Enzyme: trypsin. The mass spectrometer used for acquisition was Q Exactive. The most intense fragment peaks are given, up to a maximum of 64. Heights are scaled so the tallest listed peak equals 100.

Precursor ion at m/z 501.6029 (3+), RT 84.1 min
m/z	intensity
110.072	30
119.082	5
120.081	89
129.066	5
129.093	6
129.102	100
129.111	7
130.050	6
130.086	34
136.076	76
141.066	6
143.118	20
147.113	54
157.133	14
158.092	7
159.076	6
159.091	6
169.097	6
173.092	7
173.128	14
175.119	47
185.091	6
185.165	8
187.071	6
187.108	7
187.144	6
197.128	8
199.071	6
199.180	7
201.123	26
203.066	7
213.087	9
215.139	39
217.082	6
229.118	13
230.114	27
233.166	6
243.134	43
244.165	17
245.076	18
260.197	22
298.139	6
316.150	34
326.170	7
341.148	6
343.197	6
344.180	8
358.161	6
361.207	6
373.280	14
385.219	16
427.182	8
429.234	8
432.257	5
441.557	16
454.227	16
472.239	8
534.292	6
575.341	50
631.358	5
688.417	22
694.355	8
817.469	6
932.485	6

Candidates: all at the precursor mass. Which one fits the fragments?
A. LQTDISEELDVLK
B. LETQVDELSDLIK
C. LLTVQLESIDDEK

Option B. The number of matched b and y ions is 4 for A, 11 for B and 1 for C.

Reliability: 0.99
Explained peaks: {"129.102": "y1-H2O", "147.113": "y1", "575.341": "y5", "243.134": "b2", "215.139": "a2", "130.086": "y1-NH3", "316.150": "int. LSD", "260.197": "y2", "688.417": "y6", "454.227": "b4-H2O", "373.280": "y3", "429.234": "int. LSDL", "344.180": "b3", "472.239": "b4", "326.170": "b3-H2O", "187.144": "y3++", "358.161": "int. DEL", "817.469": "y7", "932.485": "y8", "298.139": "int. LSD-H2O"}